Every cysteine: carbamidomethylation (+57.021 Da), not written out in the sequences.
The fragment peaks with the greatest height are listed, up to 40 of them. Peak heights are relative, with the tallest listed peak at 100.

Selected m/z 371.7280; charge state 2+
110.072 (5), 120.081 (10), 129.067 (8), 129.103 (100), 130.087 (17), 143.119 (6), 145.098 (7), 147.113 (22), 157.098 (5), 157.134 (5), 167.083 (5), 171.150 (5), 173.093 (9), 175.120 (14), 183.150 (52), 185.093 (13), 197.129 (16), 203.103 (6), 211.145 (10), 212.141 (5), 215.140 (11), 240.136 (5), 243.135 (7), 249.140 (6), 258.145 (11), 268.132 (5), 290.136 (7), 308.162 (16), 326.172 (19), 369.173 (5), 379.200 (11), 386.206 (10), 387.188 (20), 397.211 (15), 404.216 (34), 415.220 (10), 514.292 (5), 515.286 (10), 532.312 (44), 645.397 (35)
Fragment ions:
GA internal 129.067
y1-H2O 129.103
y1-NH3 130.087
y1 147.113
a2 183.150
b2 211.145
y2-H2O 258.145
y4-H2O 386.206
y4-NH3 387.188
y4 404.216
y5-NH3 515.286
y5 532.312
y6 645.397
Rank 1: PLKGAEK (98%)
Formula: C33H59N9O10
Theoretical neutral mass: 741.4385 Da
Share of listed intensity explained: 62%
Bonds covered: 4 of 6
Protein match: Plectin (PLEC, Q15149)
Measured neutral mass: 741.441 Da
Cleavage: one end was not made by the enzyme

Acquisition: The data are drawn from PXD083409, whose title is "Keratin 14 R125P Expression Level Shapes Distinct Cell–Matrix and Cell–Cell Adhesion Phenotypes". The sample comes from Homo sapiens. Recorded for this sample: material: integrin adhesion complexes from keratinocytes; time: 72 h culture; extract: DTBP-crosslinked integrin adhesion complex isolation, in-gel trypsin digestion. The protease here was trypsin. Source instrument: Q Exactive HF.